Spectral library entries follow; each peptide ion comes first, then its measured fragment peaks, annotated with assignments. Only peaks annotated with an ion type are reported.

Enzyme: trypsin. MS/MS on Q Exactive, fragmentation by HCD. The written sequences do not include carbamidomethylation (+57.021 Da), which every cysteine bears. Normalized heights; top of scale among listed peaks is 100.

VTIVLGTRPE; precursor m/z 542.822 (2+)
<peaks>
84.045	10% "imm E-H2O"
86.097	100% "imm L/I"
102.055	7% "imm E"
143.118	8% "int. LG-CO"
171.113	4% "int. LG"
173.129	13% "a2"
183.113	10% "b2-H2O"
185.165	15% "int. IV-CO"
187.144	5% "int. TI-CO"
197.128	5% "int. TI-H2O"
201.123	27% "b2"
213.160	10% "int. IV"
215.138	6% "int. TI"
245.112	5% "y2"
296.197	27% "b3-H2O"
314.208	13% "b3"
413.275	5% "b4"
559.283	39% "y5"
672.367	34% "y6"
771.437	21% "y7"
884.519	9% "y8"
</peaks>
Posterior probability: 99%